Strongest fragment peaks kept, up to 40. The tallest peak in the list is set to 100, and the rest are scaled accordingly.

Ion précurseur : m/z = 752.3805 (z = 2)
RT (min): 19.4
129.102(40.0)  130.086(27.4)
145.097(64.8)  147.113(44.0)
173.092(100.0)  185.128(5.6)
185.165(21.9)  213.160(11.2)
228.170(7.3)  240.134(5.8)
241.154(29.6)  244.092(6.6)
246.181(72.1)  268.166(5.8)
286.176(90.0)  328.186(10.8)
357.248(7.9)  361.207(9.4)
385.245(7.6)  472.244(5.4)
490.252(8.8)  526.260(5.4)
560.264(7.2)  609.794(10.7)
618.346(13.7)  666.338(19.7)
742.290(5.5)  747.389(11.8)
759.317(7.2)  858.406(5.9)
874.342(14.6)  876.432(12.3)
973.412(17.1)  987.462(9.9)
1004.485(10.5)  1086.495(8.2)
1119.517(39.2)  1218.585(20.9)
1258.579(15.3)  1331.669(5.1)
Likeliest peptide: TALVDQEEKEDVK
Confidence in the match: almost certain
PTMs: none
Chemical formula: C63H106N16O26
Precursor mass error: +0.0 ppm
Bond coverage: 11 of 12
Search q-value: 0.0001
From protein: ATP synthase peripheral stalk subunit d, mitochondrial (Atp5pd, Q9DCX2)
Position in protein: 87-99
Protein's organism: Mus musculus
Measured neutral mass: 1502.746 Da
What each peak is:
129.102,y1-H2O
130.086,y1-NH3
145.097,a2
147.113,y1
173.092,b2
185.128,int AL
185.165,int LV-CO
213.160,int LV
228.170,y2-H2O
244.092,int DQ
246.181,y2
268.166,b3-H2O
286.176,b3
328.186,int LVD
357.248,a4
361.207,y3
385.245,b4
472.244,y4-H2O
490.252,y4
560.264,y9++
609.794,y10++
618.346,y5
666.338,y11++
747.389,y6
876.432,y7
987.462,y8-NH3
1004.485,y8
1119.517,y9
1218.585,y10
1258.579,b11
1331.669,y11

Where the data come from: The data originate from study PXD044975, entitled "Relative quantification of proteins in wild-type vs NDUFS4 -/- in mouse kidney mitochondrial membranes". Organism of origin: Mus musculus. Recorded for this sample: material: kidney mitochondrial membranes; genotype: Ndufs4 knockout (-/-); health: Leigh syndrome model; time: age 4-5 weeks. Enzyme used for proteolysis: trypsin. Acquired on Q Exactive HF with HCD.